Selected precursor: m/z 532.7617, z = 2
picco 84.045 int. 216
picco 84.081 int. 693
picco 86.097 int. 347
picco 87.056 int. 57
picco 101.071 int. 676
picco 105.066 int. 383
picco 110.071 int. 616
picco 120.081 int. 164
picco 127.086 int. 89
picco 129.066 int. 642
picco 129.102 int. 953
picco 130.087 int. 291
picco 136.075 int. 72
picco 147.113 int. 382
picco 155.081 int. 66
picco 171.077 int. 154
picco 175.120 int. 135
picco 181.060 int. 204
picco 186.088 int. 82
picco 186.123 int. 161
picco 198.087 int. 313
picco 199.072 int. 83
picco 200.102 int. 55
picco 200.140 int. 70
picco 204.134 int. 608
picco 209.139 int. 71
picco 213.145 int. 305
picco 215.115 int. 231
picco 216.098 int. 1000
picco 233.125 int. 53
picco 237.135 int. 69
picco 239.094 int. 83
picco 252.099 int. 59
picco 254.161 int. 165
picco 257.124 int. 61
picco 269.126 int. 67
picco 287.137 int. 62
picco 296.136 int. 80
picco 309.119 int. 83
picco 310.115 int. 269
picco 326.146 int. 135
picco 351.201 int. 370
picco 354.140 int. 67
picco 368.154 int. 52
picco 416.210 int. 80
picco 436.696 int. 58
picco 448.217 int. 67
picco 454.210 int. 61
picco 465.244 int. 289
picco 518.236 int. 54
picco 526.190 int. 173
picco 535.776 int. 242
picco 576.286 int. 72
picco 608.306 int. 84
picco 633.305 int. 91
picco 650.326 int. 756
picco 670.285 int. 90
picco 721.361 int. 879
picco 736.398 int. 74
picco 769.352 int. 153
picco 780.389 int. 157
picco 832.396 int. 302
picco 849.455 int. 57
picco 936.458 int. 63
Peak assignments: 147.113 y1 +K | 204.134 y2 +G | 351.201 y3 +F | 465.244 y4 +N | 650.326 y6 +GQ | 721.361 y7 +A | 936.458 y9 +SQ | 129.066 b2 +GA | 216.098 b3 +S | 129.102 y1-18 | 130.087 y1-17 | 186.123 y2-18 | 448.217 y4-17 | 633.305 y6-17 | 832.396 y8-17 | 198.087 b3-18 | 326.146 b4-18 | 101.071 a2 | 186.088 int GQ | 200.102 int QA | 257.124 int QAG | 269.126 int ASQ-18 | 287.137 int ASQ | 84.045 immonium Q-17 | 84.081 immonium K-17 | 87.056 immonium N | 120.081 immonium F
Candidate peptides:
  GASQAGQNFGK (99%)
Mods: none
Backbone bonds with an ion: 8 of 10
Source protein: Transgelin (DPMN_050046, A0A9D4CG07)
Organism: Dreissena polymorpha
Neutral mass: 1063.509 Da

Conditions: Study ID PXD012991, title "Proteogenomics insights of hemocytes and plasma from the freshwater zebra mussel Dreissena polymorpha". This one is from Dreissena polymorpha. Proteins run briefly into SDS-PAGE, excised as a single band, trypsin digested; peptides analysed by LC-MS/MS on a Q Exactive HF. The digesting enzyme was trypsin.